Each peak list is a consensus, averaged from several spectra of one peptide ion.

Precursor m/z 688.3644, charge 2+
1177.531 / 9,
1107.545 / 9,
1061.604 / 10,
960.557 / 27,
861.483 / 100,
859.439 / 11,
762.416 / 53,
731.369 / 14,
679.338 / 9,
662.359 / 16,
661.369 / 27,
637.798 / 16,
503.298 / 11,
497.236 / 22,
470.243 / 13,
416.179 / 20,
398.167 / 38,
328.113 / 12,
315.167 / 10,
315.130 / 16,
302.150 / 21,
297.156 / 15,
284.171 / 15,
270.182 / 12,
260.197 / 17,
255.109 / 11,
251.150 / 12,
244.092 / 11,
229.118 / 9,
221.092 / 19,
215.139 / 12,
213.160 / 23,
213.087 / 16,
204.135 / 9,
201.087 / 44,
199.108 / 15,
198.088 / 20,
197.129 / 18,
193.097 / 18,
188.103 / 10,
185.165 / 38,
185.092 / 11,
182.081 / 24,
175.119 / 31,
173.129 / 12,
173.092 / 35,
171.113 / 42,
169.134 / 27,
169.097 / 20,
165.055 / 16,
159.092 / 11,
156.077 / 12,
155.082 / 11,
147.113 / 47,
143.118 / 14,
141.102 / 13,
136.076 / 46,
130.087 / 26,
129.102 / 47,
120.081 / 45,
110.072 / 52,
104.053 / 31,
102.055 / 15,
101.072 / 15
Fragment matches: 102.06 = imm. E, 129.10 = y1-H2O, 130.09 = y1-NH3, 147.11 = y1, 159.09 = imm. W, 173.09 = a2, 201.09 = b2, 260.20 = y2, 297.16 = int NTV-H2O, 315.13 = b3, 315.17 = int NTV, 398.17 = b4-H2O, 416.18 = b4, 497.24 = b5-H2O, 503.30 = y4, 661.37 = y6, 762.42 = y7, 861.48 = y8, 960.56 = y9, 1061.60 = y10
Candidates: {"AENTVVTGTGWLK": "99%"}
Mods: none
Matched intensity: 42%
Cleavages seen: 9 of 12

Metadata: The sample was prepared from Escherichia coli. Fragmentation method: HCD.